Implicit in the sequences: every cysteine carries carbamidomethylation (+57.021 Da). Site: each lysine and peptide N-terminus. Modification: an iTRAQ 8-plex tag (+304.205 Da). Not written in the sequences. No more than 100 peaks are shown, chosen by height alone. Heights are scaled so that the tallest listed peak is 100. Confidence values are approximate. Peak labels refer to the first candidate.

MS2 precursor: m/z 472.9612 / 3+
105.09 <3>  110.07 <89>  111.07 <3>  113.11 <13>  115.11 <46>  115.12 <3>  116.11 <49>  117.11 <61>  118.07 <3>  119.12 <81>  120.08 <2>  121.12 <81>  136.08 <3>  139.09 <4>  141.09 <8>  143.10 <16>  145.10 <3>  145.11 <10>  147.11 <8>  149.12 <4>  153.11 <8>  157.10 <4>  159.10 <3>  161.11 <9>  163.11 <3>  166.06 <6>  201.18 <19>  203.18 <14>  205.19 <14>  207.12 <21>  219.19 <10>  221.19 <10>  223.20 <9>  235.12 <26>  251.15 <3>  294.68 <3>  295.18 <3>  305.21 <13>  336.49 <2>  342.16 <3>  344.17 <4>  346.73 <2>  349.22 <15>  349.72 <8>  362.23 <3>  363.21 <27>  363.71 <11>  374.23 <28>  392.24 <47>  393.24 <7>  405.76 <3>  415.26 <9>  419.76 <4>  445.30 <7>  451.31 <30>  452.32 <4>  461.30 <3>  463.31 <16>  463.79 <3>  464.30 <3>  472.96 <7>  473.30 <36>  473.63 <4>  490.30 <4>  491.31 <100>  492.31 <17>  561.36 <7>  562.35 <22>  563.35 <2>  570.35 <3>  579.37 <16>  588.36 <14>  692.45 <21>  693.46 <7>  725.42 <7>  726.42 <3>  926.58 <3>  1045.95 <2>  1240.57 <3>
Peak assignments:
y1 +K	451.31
y2 +Q	579.37
y3 +L	692.45
y3²⁺	346.73
y4²⁺ +H	415.26
y5 +P	926.58
y5²⁺	463.79
b1 +S	392.24
b2 +V	491.31
b3 +P	588.36
b4 +H	725.42
b4²⁺	363.21
b5²⁺ +L	419.76
y2-H2O	561.36
y2-NH3	562.35
b3-H2O	570.35
a2	463.31
precursor³⁺	472.96
int PH-CO	207.12
int PH	235.12
H immonium	110.07
tag ion	305.21
tag reporter	113.11
tag reporter	115.11
tag reporter	115.12
tag reporter	116.11
tag reporter	117.11
tag reporter	119.12
tag reporter	121.12
H immonium+i	111.07
b4²⁺+i	363.71
b1+i	393.24
y1+i	452.32
b2+i	492.31
y2-NH3+i	563.35
y3+i	693.46
b4+i	726.42
Candidates:
* SVPHLQK [confident, 99%]
PTMs: only the fixed ones
Chemical formula: C50[13C]14H109N17[15N]2O16
Monoisotopic mass: 1415.8710 Da
Mass error: -6.5 ppm
Cleavages seen: 6 of 6
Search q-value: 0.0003
Measured neutral mass: 1415.862 Da

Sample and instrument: For digestion, trypsin was used. Instrument for these spectra: Q Exactive.